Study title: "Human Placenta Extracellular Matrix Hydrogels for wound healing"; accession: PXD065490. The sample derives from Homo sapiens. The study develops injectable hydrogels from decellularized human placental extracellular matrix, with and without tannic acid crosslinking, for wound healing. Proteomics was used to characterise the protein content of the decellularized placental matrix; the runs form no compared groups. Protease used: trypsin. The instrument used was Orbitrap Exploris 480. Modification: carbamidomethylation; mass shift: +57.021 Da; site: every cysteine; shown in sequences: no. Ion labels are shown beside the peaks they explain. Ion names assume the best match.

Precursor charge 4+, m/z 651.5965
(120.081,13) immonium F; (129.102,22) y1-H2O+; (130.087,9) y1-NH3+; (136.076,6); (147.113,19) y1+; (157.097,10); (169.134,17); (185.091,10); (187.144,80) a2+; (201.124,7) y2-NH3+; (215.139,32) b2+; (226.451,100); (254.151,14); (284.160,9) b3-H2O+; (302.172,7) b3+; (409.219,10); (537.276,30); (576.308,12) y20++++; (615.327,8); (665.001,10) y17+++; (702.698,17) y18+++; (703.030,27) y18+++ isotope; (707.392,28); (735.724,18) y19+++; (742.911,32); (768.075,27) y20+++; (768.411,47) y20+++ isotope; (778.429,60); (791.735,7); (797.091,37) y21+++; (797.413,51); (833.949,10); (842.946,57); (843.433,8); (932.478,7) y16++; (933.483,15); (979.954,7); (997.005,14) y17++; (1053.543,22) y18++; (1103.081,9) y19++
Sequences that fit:
* TLSPVLESPRDLQFSEIRETSAK [fairly confident, 90%]
Modified residues: none | Formula: C113H187N31O39 | Calculated mass: 2602.3602 Da | Intensity explained: 48% | Bonds covered: 7 of 22 | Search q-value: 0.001 | Observed mass: 2602.357 Da